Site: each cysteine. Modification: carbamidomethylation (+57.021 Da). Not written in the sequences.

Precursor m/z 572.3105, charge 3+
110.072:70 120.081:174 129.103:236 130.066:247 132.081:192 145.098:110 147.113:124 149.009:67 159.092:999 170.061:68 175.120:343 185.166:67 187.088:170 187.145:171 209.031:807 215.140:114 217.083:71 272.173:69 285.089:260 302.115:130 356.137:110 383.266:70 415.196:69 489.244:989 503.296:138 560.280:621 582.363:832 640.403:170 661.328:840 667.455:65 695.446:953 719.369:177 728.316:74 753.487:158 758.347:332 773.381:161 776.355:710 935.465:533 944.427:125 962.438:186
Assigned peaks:
- 175.120: y1
- 489.244: y4
- 560.280: y5
- 661.328: y6
- 776.355: y7
- 962.438: y8
- 415.196: y3-NH3
- 758.347: y7-H2O
- 944.427: y8-H2O
- 217.083: internal DT
- 302.115: internal WD
- 159.092: immonium W
Best match: KIRLQ(deam)IWDTAGQER
Conf.: 0.85
Modifications: deamidation on Q5
Elemental formula: C75H123N23O23
Monoisotopic mass: 1713.9162 Da
Matched intensity: 46%
Bond coverage: 6 of 13
Protein match: Ras-related protein Rab-12 (RAB12, Q6IQ22)
Protein positions: 90-103
Neutral mass: 1713.910 Da
Stretches of unproven order: K1-I6, G11-E13

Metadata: Source species: Homo sapiens. The sample was digested using trypsin. Fragment ions were generated by HCD.